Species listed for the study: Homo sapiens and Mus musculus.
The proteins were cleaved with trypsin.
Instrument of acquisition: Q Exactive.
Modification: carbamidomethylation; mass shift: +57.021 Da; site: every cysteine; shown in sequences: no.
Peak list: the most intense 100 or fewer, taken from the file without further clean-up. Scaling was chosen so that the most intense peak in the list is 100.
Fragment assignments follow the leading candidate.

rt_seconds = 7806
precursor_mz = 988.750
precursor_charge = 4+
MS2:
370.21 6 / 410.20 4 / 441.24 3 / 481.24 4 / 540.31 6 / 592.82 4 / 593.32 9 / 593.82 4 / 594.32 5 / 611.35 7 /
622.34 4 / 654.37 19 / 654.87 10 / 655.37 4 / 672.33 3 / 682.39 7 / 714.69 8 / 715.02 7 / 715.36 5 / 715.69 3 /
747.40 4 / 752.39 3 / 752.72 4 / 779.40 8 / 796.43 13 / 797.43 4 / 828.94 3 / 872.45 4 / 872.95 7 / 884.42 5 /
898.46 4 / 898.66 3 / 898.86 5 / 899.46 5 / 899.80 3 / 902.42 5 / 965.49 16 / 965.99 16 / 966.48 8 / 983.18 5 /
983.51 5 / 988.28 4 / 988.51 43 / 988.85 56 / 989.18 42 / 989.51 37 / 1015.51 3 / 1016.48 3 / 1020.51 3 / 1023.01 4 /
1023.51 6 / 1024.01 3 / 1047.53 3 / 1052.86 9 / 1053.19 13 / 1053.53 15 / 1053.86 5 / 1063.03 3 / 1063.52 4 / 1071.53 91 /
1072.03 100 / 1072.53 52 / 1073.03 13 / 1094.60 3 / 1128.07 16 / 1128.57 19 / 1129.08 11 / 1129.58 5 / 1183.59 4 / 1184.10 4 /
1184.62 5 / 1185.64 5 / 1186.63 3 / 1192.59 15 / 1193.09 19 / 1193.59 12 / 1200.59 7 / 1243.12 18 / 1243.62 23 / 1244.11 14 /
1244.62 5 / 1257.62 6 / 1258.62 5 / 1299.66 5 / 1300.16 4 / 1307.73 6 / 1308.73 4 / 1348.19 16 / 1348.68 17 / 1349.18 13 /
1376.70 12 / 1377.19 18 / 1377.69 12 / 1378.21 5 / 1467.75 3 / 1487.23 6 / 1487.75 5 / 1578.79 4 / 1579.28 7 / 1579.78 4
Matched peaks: 1094.60 (y10) | 1307.73 (y12 +GR) | 654.37 (y12^2) | 747.40 (y14^2 +AD) | 828.94 (y15^2 +Y) | 872.45 (y16^2 +S) | 965.49 (y17^2 +W) | 1023.01 (y18^2 +D) | 1071.53 (y19^2 +P) | 714.69 (y19^3) | 1128.07 (y20^2 +L) | 752.39 (y20^3) | 1192.59 (y21^2 +E) | 1243.12 (y22^2 +T) | 1299.66 (y23^2 +L) | 1348.19 (y24^2 +P) | 1376.70 (y25^2 +G) | 1020.51 (y28^3 +SGY) | 1578.79 (y29^2 +P) | 1052.86 (y29^3) | 370.21 (b3 +LQQ) | 540.31 (b5 +GL) | 611.35 (b6 +A) | 682.39 (b7 +A) | 796.43 (b8 +N) | 1200.59 (b12) | 1257.62 (b13 +G) | 1467.75 (b15 +PL) | 410.20 (b4-NH3) | 779.40 (b8-NH3) | 1183.59 (b12-NH3) | 441.24 (int(PLTE)) | 622.34 (int(PAPPMK)) | 654.87 (y12^2 13C) | 655.37 (y12^2 13C2) | 715.02 (y19^3 13C) | 715.36 (y19^3 13C2) | 715.69 (y19^3 13C3) | 752.72 (y20^3 13C) | 797.43 (b8 13C) | 872.95 (y16^2 13C) | 965.99 (y17^2 13C) | 966.48 (y17^2 13C2) | 1023.51 (y18^2 13C) | 1024.01 (y18^2 13C2) | 1053.19 (y29^3 13C) | 1053.53 (y29^3 13C2) | 1053.86 (y29^3 13C3) | 1072.03 (y19^2 13C) | 1072.53 (y19^2 13C2) | 1073.03 (y19^2 13C3) | 1128.57 (y20^2 13C) | 1129.08 (y20^2 13C2) | 1129.58 (y20^2 13C3) | 1193.09 (y21^2 13C) | 1193.59 (y21^2 13C2) | 1243.62 (y22^2 13C) | 1244.11 (y22^2 13C2) | 1258.62 (b13 13C) | 1300.16 (y23^2 13C) | 1308.73 (y12 13C) | 1348.68 (y24^2 13C) | 1349.18 (y24^2 13C2) | 1377.19 (y25^2 13C) | 1377.69 (y25^2 13C2) | 1378.21 (y25^2 13C3) | 1579.28 (y29^2 13C) | 1579.78 (y29^2 13C2)
Peptide call: LQQGLAANPSGYGPLTELPDWSYADGRPAPPMKGQLR
Conf.: high, 99%
PTMs: none; Chemical formula: C176H271N49O53S; Calculated monoisotopic mass: 3950.9738 Da; Backbone bonds with an ion: 20 of 36; Measured neutral mass: 3950.971 Da